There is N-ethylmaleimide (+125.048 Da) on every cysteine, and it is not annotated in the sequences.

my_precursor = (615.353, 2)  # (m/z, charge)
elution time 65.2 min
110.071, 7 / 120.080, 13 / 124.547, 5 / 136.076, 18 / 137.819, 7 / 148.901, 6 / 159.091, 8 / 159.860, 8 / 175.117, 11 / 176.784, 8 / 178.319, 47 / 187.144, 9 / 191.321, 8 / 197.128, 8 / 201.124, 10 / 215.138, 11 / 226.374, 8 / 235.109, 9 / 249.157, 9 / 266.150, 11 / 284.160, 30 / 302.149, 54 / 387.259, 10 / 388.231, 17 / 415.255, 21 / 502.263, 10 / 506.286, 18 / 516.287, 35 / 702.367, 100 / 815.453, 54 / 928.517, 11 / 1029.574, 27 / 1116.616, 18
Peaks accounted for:
- 175.117: y1 +R
- 388.231: y4 +AAA
- 516.287: y5 +Q
- 702.367: y6 +W
- 815.453: y7 +L
- 1029.574: y9 +TL
- 1116.616: y10 +S
- 201.124: b2 +IS
- 415.255: b4 +TL
- 506.286: y9-H2O^2+
- 284.160: b3-H2O
- 387.259: a4
- 187.144: int(TL-CO)
- 197.128: int(TL-H2O)
- 215.138: int(TL)
- 159.091: immonium W
Top candidate: ISTLLWQAAAR
Reliability: near certain
Other contenders: n/a
Matched intensity: 62%; Bond coverage: 7 of 10; Order not fixed by the main ion series: T3-L4

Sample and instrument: Species listed for the study: Yarrowia lipolytica and Rhodotorula toruloides. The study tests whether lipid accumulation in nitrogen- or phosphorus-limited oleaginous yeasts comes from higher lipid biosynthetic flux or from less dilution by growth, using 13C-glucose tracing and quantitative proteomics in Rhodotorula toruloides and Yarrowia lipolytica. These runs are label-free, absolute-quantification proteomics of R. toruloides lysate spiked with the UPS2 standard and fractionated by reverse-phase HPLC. Experimental condition: strain: IFO0880; material: cells; method: label-free data-dependent acquisition, Orbitrap Fusion Lumos. Proteins were proteolysed with trypsin. Fragmentation was done with HCD.